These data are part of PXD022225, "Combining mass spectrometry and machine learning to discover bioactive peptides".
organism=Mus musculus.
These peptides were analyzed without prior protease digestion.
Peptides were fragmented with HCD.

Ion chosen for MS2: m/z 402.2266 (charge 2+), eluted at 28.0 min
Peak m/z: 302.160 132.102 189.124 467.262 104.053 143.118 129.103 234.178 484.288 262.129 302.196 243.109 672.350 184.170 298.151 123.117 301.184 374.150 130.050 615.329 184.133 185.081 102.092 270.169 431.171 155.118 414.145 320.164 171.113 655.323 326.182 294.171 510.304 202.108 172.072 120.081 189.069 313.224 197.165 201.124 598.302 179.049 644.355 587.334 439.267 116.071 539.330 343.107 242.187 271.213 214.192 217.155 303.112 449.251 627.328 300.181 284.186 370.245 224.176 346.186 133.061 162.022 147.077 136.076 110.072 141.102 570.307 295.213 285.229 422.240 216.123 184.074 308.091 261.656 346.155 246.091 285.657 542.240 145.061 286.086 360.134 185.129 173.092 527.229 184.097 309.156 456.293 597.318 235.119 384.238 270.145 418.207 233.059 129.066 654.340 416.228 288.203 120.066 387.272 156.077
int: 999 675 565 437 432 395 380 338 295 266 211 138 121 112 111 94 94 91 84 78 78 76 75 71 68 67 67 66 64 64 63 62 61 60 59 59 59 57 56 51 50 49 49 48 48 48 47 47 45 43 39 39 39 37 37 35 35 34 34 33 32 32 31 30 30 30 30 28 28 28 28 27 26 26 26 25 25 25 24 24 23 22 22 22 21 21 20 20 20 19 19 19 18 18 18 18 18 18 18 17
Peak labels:
132.102 → y1
189.124 → y2
320.164 → y3
242.187 → b2
313.224 → b3
370.245 → b4
484.288 → b5
615.329 → b6
672.350 → b7
171.113 → y2-H2O
224.176 → b2-H2O
295.213 → b3-H2O
467.262 → b5-NH3
597.318 → b6-H2O
598.302 → b6-NH3
654.340 → b7-H2O
655.323 → b7-NH3
214.192 → a2
285.229 → a3
456.293 → a5
587.334 → a6
644.355 → a7
243.109 → int(AGN)
303.112 → int(GNM)
360.134 → int(GNMG)
374.150 → int(AGNM)
104.053 → immonium M
Sequence: KIAGNMGL - 0.99
PTMs: none | Calculated mass: 802.4371 Da | Bonds covered: 6 of 7 | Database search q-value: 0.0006 | Precursor neutral mass: 802.439 Da | Order taken from the database: K1-I2